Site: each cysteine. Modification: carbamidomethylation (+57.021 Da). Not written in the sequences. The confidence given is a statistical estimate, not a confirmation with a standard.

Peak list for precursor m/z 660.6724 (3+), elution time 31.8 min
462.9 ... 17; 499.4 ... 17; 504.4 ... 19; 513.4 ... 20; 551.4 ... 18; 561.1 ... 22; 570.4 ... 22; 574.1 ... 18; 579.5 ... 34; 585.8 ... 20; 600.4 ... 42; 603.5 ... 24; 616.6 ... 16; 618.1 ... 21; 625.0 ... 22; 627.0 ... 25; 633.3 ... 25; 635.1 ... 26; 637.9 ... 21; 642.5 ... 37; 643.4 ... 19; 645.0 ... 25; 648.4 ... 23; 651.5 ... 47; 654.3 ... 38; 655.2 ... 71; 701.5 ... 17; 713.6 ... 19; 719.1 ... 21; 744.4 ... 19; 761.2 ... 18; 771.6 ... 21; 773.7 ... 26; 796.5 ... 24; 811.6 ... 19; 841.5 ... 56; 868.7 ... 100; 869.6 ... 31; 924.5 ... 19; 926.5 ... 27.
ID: SHARTGSVQTNPSGTPVAGR, 90%
Modifications: none
Precursor error: +1.0 ppm
Matched intensity: 25%
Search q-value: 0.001
Marked peaks: 462.9: b9++, 499.4: y5, 513.4: b10++, 570.4: b11++, 600.4: y6, 642.5: y13++, 744.4: y8, 796.5: b8, 841.5: y9, 924.5: b9

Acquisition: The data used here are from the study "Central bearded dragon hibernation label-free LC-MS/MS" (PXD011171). Organism(s): Pogona vitticeps. Digestion was done with trypsin. Spectra from Orbitrap Fusion Lumos. Low-resolution MS/MS; allow 0.5 m/z on fragment masses.